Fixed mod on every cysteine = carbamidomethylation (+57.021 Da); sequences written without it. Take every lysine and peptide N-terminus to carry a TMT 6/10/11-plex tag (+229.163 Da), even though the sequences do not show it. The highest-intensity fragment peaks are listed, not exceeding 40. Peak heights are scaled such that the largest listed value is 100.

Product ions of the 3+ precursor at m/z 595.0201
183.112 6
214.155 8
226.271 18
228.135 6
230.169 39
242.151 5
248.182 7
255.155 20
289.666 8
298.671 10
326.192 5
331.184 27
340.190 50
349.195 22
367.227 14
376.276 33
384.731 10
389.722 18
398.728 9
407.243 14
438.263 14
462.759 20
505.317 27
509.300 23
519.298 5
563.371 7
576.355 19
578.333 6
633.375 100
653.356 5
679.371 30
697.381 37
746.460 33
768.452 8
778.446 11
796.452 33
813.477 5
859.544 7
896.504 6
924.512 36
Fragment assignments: 376.276 = y_1 +K, 505.317 = y_2 +E, 576.355 = y_3 +A, 633.375 = y_4 +G, 746.460 = y_5 +L, 859.544 = y_6 +I, 367.227 = b_1 +H, 438.263 = b_2 +A, 509.300 = b_3 +A, 255.155 = b_3 2+, 298.671 = b_4 2+ +S, 697.381 = b_5 +T, 349.195 = b_5 2+, 796.452 = b_6 +V, 398.728 = b_6 2+, 924.512 = b_7 +Q, 462.759 = b_7 2+, 519.298 = b_8 2+ +I, 289.666 = b_4-H2O 2+, 679.371 = b_5-H2O, 340.190 = b_5-H2O 2+, 778.446 = b_6-H2O, 389.722 = b_6-H2O 2+, 768.452 = a_6, 214.155 = int. QI-CO, 228.135 = int. VQ, 242.151 = int. QI, 230.169 = tag ion
Peptide matches:
* HAASTVQILGAEK (confidence 0.99)
Modified residues: only the fixed ones | Chemical formula: C73[13C]8H137N19[15N]2O23 | Mass error: -1.2 ppm | Matched intensity: 85% | Backbone bonds with an ion: 12 of 12 | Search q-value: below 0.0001 | Neutral mass: 1782.038 Da | Stretches of unproven order: none

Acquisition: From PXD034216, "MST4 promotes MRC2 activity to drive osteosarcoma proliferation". Sample: Homo sapiens. Sample conditions: strain: SaOS-2; material: osteosarcoma cells; tmt mix: MST4 overexpression and empty vector control, three replicates each. The proteins underwent trypsin digestion. Acquisition: HCD on Orbitrap Fusion.